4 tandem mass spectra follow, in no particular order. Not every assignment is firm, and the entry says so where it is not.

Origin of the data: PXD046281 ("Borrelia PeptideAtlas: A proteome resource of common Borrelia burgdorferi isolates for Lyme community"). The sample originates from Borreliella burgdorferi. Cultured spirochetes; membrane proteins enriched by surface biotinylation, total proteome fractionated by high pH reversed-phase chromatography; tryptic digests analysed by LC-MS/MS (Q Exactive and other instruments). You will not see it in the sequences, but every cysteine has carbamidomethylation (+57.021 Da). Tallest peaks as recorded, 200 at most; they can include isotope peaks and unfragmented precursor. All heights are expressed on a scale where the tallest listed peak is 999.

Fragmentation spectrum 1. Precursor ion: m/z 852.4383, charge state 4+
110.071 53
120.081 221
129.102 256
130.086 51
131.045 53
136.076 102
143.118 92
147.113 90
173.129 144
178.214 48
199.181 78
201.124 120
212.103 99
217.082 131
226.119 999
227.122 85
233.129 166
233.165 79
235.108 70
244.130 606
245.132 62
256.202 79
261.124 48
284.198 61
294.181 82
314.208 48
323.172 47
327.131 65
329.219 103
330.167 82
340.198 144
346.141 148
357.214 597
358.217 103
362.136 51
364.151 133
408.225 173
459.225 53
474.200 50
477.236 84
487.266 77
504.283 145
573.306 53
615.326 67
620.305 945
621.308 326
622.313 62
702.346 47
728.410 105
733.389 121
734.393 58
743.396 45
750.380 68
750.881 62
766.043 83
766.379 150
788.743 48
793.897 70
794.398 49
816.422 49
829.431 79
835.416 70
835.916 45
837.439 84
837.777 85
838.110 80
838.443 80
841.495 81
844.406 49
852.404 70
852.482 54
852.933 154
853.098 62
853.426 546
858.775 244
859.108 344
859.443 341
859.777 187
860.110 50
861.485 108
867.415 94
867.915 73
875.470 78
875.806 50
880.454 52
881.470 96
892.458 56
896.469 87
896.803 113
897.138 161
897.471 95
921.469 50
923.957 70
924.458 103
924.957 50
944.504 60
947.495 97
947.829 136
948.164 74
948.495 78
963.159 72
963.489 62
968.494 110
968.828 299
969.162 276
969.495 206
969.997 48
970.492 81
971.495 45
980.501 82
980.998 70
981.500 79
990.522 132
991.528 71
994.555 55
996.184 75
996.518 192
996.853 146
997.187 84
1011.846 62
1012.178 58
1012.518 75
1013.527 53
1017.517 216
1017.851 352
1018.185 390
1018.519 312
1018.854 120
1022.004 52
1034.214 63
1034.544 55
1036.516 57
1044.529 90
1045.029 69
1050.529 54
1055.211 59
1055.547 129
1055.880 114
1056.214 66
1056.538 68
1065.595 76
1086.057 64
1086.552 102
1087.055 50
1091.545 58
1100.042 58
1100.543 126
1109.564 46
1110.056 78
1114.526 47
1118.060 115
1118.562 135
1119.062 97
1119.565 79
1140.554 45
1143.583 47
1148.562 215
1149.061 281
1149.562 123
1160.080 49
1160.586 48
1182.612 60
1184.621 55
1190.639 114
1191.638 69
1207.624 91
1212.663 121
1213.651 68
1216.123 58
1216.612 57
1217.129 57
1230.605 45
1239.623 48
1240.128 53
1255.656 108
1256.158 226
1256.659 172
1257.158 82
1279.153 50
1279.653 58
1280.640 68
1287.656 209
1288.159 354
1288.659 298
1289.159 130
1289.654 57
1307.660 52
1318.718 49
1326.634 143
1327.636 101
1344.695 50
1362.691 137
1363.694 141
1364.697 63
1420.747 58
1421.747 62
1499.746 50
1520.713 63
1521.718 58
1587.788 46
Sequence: (ac)-SLLFSELPNKFQIIM(ox)SHGDSIEKIPDNFK via the M+1 peak, uncertain, 45%; (ac)-SLLFSELPN(deam)KFQIIM(ox)SHGDSIEKIPDNFK, uncertain, 45%
Observed mass: 3405.724 Da (M+1 peak)
Identified fragments (first sequence): y5 (620.305); y26³⁺ iso2 (1018.185); y22²⁺ iso1 (1288.159); y26³⁺ iso1 (1017.851); y22³⁺ iso1 (859.108); y22³⁺ iso2 (859.443); y5 iso1 (621.308); y26³⁺ iso3 (1018.519); y25³⁺ iso1 (968.828); y22²⁺ iso2 (1288.659); y25³⁺ iso2 (969.162); y1-H2O (129.102); y22³⁺ (858.775); y22-CH4SO²⁺ iso1 (1256.158); immonium F (120.081); y26³⁺ (1017.517); y22²⁺ (1287.656); y25³⁺ iso3 (969.495); y22³⁺ iso3 (859.777); y3 (408.225); y22-CH4SO²⁺ iso2 (1256.659); y23³⁺ iso2 (897.138); int FSE-H2O (346.141); int PNK (340.198); y12 iso1 (1363.694); y12 (1362.691); y19²⁺ iso1 (1118.562); int FSE (364.151); y8 (990.522); y22²⁺ iso3 (1289.159); y27³⁺ iso1 (1055.547); b19-NH3²⁺ iso1 (1100.543); y6 (733.389); y19²⁺ (1118.060); y10 (1190.639); y27³⁺ iso2 (1055.880); y23³⁺ iso1 (896.803); y25³⁺ (968.494); y22-CH4SO²⁺ (1255.656); y7 (861.485); int PNKFQI (728.410); y16²⁺ iso1 (924.458); y19-CH4SO²⁺ iso1 (1086.552); y19²⁺ iso2 (1119.062); y23³⁺ iso3 (897.471); y15²⁺ (867.415); y1 (147.113); y18²⁺ (1044.529); y23³⁺ (896.469); int LFSE (477.236); y17²⁺ (980.501); y22-CH4SO²⁺ iso3 (1257.158); y2 (294.181); int SEL (330.167); y19²⁺ iso3 (1119.565); y17²⁺ iso2 (981.500); y17-CH4SO²⁺ (948.495); int PNKF (487.266); y18-CH4SO²⁺ (1012.518); y15²⁺ iso1 (867.915); y8 iso1 (991.528); y17²⁺ iso1 (980.998); y14²⁺ (793.897); y16²⁺ (923.957); y15-CH4SO²⁺ (835.416); y18²⁺ iso1 (1045.029); y10 iso1 (1191.638); y13²⁺ (750.380); int PNKFQ (615.326); y27³⁺ iso3 (1056.214); int PDN (327.131); y19-CH4SO²⁺ (1086.057); y12 iso2 (1364.697); y13²⁺ iso1 (750.881); y5 iso2 (622.313); y27³⁺ (1055.211); b19-NH3²⁺ (1100.042); y6 iso1 (734.393); y22-NH3²⁺ iso1 (1279.653); immonium H (110.071); y1-NH3 (130.086); y16²⁺ iso2 (924.957); y19-CH4SO²⁺ iso2 (1087.055); y13 (1499.746); int PDNF (474.200); y22-NH3²⁺ (1279.153); b11 (1318.718); y14²⁺ iso1 (794.398); y15-CH4SO²⁺ iso1 (835.916)

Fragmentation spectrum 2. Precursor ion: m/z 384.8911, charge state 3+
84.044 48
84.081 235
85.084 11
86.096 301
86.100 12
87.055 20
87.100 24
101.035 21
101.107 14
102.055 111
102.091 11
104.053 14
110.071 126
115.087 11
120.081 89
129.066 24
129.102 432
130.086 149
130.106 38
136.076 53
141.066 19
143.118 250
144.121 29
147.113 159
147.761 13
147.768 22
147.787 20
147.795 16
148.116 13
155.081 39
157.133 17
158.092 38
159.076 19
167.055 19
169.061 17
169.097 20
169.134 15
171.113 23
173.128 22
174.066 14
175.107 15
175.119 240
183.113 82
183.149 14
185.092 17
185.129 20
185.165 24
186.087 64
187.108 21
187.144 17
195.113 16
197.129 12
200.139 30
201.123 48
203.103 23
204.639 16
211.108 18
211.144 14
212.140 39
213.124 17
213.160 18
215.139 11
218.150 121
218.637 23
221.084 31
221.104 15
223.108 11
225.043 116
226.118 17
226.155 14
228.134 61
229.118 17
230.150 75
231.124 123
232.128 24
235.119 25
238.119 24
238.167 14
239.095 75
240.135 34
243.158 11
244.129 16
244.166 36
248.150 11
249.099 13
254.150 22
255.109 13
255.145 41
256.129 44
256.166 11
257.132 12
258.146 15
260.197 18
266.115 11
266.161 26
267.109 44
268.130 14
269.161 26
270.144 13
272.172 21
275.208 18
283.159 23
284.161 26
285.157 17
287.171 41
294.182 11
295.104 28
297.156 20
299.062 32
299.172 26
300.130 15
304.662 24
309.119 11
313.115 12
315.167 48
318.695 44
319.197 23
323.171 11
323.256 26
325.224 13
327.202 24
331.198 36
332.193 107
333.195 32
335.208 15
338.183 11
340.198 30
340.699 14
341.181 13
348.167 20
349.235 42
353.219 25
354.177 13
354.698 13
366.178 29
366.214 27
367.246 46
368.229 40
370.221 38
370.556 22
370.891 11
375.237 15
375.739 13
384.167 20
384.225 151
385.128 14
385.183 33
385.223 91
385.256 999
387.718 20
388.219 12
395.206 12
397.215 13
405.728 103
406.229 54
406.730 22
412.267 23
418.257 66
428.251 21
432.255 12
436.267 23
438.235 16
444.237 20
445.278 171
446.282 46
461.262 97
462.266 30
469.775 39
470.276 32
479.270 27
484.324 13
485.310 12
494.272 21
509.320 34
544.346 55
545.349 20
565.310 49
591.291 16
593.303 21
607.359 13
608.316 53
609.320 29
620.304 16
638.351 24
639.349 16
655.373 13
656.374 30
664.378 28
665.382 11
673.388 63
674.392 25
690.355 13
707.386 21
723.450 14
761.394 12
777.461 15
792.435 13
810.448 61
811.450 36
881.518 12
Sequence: (ac)-GIKHEVLNAK via the M+2 peak, probable, 90%
Elemental formula: C51H87N15O15; Observed mass: 1151.651 Da (M+2 peak)
Identified fragments: y1-H2O (129.102); immonium L/I (86.096); immonium K-NH3 (84.081); y4 (445.278); y1 (147.113); precursor³⁺ (384.225); y1-NH3 (130.086); immonium H (110.071); y2 (218.150); immonium E (102.055); y3 (332.193); y7²⁺ (405.728); y6 (673.388); y7 (810.448); y5 (544.346); y7²⁺ iso1 (406.229); immonium E-H2O (84.044); y3-NH3 (315.167); y2-NH3 (201.123); y4 iso1 (446.282); y8²⁺ (469.775); y1-H2O iso1 (130.106); y7 iso1 (811.450); y8²⁺ iso1 (470.276); y3 iso1 (333.195); y2-H2O (200.139); y6-H2O iso1 (656.374); int HEV (366.178); int LNA (299.172); y6 iso1 (674.392); immonium L/I iso1 (87.100); int VLN (327.202); b3²⁺ (171.113); y7²⁺ iso2 (406.730); b9-NH3²⁺ (494.272); y4-NH3 (428.251); a2 (185.129); immonium N (87.055); y5 iso1 (545.349); int HEV-H2O (348.167); b2 (213.124); b2-H2O (195.113); immonium K (101.107); y7-NH3²⁺ (397.215); y6-H2O (655.373); y7-H2O (792.435); int KHE (395.206); immonium K-NH3 iso1 (85.084)

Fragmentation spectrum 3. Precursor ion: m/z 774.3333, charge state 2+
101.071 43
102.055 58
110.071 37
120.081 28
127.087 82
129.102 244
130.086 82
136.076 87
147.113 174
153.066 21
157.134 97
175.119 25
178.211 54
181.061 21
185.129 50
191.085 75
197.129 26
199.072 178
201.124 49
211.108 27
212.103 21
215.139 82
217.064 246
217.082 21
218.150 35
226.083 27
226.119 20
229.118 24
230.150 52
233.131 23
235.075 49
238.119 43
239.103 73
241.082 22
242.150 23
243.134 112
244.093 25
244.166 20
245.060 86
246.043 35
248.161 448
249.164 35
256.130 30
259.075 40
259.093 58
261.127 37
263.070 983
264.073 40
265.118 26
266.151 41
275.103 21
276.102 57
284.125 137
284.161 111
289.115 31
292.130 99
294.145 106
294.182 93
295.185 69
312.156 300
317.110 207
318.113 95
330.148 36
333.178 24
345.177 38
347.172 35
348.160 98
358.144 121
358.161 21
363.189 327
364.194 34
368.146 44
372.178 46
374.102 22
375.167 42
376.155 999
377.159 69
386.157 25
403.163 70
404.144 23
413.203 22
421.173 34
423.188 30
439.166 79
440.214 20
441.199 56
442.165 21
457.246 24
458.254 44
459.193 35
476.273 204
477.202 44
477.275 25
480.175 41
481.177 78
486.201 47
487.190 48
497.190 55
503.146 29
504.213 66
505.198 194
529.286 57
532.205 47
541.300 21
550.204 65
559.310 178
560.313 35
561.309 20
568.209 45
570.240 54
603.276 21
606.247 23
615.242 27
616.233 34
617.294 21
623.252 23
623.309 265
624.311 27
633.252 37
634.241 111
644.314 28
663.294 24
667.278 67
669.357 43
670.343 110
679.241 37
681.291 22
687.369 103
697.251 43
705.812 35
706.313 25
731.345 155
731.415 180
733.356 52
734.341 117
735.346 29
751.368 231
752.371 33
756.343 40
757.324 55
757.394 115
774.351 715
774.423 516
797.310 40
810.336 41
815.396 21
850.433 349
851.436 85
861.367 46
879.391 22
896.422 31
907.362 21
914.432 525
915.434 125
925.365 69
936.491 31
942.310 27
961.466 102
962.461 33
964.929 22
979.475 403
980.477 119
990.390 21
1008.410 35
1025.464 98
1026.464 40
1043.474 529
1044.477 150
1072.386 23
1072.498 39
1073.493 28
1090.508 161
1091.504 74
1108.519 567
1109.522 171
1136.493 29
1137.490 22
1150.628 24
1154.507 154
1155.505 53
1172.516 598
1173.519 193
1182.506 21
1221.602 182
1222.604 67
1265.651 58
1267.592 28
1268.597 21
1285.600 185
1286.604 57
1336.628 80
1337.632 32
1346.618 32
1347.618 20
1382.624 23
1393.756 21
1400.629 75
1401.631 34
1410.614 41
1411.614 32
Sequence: M(ox)DLEEYQM(ox)IDTK, secure, 99%
Elemental formula: C64H102N14O26S2; Precursor mass error: -0.7 ppm; Observed mass: 1546.652 Da
Identified fragments: b3 (376.155); b2 (263.070); y9 (1172.516); y9-CH4SO (1108.519); y8 (1043.474); y7 (914.432); y2 (248.161); y8-CH4SO (979.475); y7-CH4SO (850.433); y3 (363.189); b3-CH4SO (312.156); y5 (623.309); y1-H2O (129.102); y6 (751.368); y4 (476.273); b4 (505.198); y9 iso1 (1173.519); y10 (1285.600); y10-CH4SO (1221.602); b2-CH4SO (199.072); y5-CH4SO (559.310); y1 (147.113); y9-CH4SO iso1 (1109.522); y9-H2O (1154.507); y8 iso1 (1044.477); y7 iso1 (915.434); b3-H2O (358.144); y8-CH4SO iso1 (980.477); y6-NH3 (734.341); int LE (243.134); b5 (634.241); y6-CH4SO (687.369); int YQ (292.130); y8-H2O (1025.464); a3 (348.160); immonium Y (136.076); b2-H2O (245.060); y7-CH4SO iso1 (851.436); int LE-CO (215.139); y1-NH3 (130.086); y11-CH4SO (1336.628); int YQM(ox) (439.166); y11 (1400.629); int EYQ-H2O (403.163); b7 (925.365); b3 iso1 (377.159); y10-CH4SO iso1 (1222.604); int QM(ox)ID (504.213); int EE (259.093); immonium E (102.055); y10 iso1 (1286.604); int QM(ox) (276.102); b4-CH4SO (441.199); b5-CH4SO (570.240); y9-H2O iso1 (1155.505); y2-H2O (230.150); y6-H2O (733.356); int DL-CO (201.124); a2 (235.075); b4-H2O (487.190); int LEE (372.178); b7-CH4SO (861.367); int EYQM(ox) (568.209); a4 (477.202); immonium Q (101.071); b6 (797.310); y8-H2O iso1 (1026.464); b2 iso1 (264.073); y3-H2O (345.177); int M(ox)I (261.127); y5-CH4SO iso1 (560.313); y2 iso1 (249.164); b8-CH4SO (1008.410); int EYQ (421.173); y3 iso1 (364.194); b5-H2O (616.233); y11 iso1 (1401.631); y6 iso1 (752.371); y11-CH4SO iso1 (1337.632); y7-H2O (896.422); y6-NH3 iso1 (735.346); y10-H2O (1267.592); y5 iso1 (624.311); y4 iso1 (477.275); int DL (229.118); int M(ox)I-CO (233.131); a5 (606.247); y11-H2O (1382.624); int EE-H2O (241.082); int DLE (358.161); y10-H2O iso1 (1268.597); int DT (217.082); y5-CH4SO iso2 (561.309)

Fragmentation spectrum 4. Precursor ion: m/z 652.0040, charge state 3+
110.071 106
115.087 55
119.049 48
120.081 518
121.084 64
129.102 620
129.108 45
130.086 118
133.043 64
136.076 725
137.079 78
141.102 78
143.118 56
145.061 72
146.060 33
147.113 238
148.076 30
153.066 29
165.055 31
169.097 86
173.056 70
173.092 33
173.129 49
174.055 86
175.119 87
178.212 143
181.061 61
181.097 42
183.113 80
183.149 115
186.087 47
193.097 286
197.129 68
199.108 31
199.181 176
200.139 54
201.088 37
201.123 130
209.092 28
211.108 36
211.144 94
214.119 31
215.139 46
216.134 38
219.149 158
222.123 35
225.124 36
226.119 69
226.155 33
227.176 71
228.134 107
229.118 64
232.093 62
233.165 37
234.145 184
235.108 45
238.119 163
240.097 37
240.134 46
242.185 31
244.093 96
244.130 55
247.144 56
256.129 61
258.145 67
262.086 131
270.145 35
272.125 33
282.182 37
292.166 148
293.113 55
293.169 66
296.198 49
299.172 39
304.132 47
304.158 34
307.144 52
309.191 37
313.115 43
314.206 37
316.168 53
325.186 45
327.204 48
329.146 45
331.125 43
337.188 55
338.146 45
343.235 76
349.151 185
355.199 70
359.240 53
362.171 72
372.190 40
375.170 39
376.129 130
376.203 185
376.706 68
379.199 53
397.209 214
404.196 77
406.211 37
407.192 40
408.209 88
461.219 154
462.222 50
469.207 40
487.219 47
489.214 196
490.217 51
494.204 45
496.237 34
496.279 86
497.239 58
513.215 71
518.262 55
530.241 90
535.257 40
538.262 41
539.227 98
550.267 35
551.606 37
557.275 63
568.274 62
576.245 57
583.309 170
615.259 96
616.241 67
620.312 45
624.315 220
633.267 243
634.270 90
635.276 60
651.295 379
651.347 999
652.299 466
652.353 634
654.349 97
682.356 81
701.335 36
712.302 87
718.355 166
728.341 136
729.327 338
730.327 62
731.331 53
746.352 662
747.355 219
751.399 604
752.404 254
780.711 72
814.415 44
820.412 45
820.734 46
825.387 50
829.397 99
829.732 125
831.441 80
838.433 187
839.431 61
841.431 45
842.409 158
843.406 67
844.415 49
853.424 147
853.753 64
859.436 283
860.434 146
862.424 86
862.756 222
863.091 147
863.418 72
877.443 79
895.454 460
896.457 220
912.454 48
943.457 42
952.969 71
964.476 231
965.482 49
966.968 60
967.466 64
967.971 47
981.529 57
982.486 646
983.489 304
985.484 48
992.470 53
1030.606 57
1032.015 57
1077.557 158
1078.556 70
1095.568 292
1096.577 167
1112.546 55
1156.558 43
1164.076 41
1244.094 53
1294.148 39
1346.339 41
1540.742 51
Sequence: NM(ox)NISGIILSGSPASVYSK, secure, 99%
Elemental formula: C84H140N22O29S; Precursor mass error: +1.2 ppm; Observed mass: 1952.990 Da
Identified fragments: immonium Y (136.076); b7 (746.352); y10 (982.486); y1-H2O (129.102); y7 (751.399); y9 (895.454); b7-NH3 (729.327); y10 iso1 (983.489); y11 (1095.568); b8 (859.436); y7 iso1 (752.404); b6 (633.267); y1 (147.113); y10-H2O (964.476); y9 iso1 (896.457); b7 iso1 (747.355); y3 (397.209); b4 (489.214); y8 (838.433); y7²⁺ (376.203); y2 (234.145); int II-CO (199.181); y5 (583.309); y11 iso1 (1096.577); a7 (718.355); int SPA-H2O (238.119); b8-NH3 (842.409); y11-H2O (1077.557); a4 (461.219); b8 iso1 (860.434); b7-H2O (728.341); b2 (262.086); int IS (201.123); b3 (376.129); y1-NH3 (130.086); int NI (228.134); y6 (654.349); b6-H2O (615.259); b6 iso1 (634.270); y4 (496.279); int PA (169.097); b7-CH4SO (682.356); a8 (831.441); int IS-H2O (183.113); y9-H2O (877.443); immonium Y iso1 (137.079); int PA-CO (141.102); int SG (145.061); int II (227.176); y11-H2O iso1 (1078.556); int PASV (355.199); y7²⁺ iso1 (376.706); int ISG (258.145); b6-NH3 (616.241); b8-NH3 iso1 (843.406); b7-NH3 iso1 (730.327); int SGS (232.093); int SPA (256.129); y8 iso1 (839.431); b6 iso2 (635.276); b5 (576.245); int PASVY (518.262); int NI-CO (200.139); y3-H2O (379.199); b7-NH3 iso2 (731.331); b4 iso1 (490.217); a4 iso1 (462.222); int IS-CO (173.129); b8-NH3 iso2 (844.415); y10-H2O iso1 (965.482); int ILS-H2O (296.198); int ISG-H2O (240.134); int SGSP (329.146); b8-H2O (841.431); int NISG (372.190); int M(ox)NI (375.170); y2-H2O (216.134); int ILS (314.206); y3²⁺ (199.108)